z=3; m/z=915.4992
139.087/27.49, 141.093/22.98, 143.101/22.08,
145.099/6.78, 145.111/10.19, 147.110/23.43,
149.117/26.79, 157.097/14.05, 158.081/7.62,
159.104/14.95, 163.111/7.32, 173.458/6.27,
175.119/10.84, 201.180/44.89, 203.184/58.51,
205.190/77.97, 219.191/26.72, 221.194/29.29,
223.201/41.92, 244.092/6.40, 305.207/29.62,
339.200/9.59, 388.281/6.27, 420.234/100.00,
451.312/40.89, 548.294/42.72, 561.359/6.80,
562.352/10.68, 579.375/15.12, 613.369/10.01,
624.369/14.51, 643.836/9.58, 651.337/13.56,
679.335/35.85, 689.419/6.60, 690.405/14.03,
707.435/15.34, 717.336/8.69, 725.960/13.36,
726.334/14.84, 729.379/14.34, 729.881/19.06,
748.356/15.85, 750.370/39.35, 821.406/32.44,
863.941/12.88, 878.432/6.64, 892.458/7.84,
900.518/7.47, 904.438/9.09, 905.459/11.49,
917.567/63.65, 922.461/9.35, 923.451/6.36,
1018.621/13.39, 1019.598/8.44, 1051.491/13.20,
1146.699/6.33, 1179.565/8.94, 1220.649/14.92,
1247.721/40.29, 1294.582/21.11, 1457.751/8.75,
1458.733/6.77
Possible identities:
  (itraq8)-DQMAATEQDK(itraq8)TPLQQK(itraq8): confident, 99%
Share of listed intensity explained: 43% | Bond coverage: 14 of 15
Labelled peaks:
139.087/27.49 = ?, 141.093/22.98 = ?, 143.101/22.08 = ?,
145.099/6.78 = ?, 145.111/10.19 = ?, 147.110/23.43 = ?,
149.117/26.79 = ?, 157.097/14.05 = ?, 158.081/7.62 = ?,
159.104/14.95 = ?, 163.111/7.32 = ?, 173.458/6.27 = ?,
175.119/10.84 = ?, 201.180/44.89 = ?, 203.184/58.51 = ?,
205.190/77.97 = ?, 219.191/26.72 = ?, 221.194/29.29 = ?,
223.201/41.92 = ?, 244.092/6.40 = int(QD), 305.207/29.62 = ?,
339.200/9.59 = int(PLQ), 388.281/6.27 = ?, 420.234/100.00 = b1,
451.312/40.89 = y1, 548.294/42.72 = b2, 561.359/6.80 = y2-H2O,
562.352/10.68 = y2-NH3, 579.375/15.12 = y2, 613.369/10.01 = ?,
624.369/14.51 = ?, 643.836/9.58 = ?, 651.337/13.56 = a3,
679.335/35.85 = b3, 689.419/6.60 = y3-H2O, 690.405/14.03 = y3-NH3,
707.435/15.34 = y3, 717.336/8.69 = ?, 725.960/13.36 = y7++,
726.334/14.84 = ?, 729.379/14.34 = ?, 729.881/19.06 = ?,
748.356/15.85 = ?, 750.370/39.35 = b4, 821.406/32.44 = b5,
863.941/12.88 = b10++, 878.432/6.64 = ?, 892.458/7.84 = ?,
900.518/7.47 = ?, 904.438/9.09 = b6-H2O, 905.459/11.49 = b11-H2O++,
917.567/63.65 = y5, 922.461/9.35 = b6, 923.451/6.36 = ?,
1018.621/13.39 = y6, 1019.598/8.44 = ?, 1051.491/13.20 = b7,
1146.699/6.33 = ?, 1179.565/8.94 = b8, 1220.649/14.92 = ?,
1247.721/40.29 = ?, 1294.582/21.11 = b9, 1457.751/8.75 = ?,
1458.733/6.77 = ?

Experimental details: Source organism: Sus scrofa domesticus. The sample: run type: fraction series; strain: Duroc x Landrace x Large White crossbred; material: longissimus dorsi skeletal muscle; multiplexed diets: control (1.31% lysine), lysine deficiency (0.83% lysine), lysine rescue, pooled reference; fraction: 8. Digested with trypsin. These are HCD spectra acquired on Orbitrap Fusion.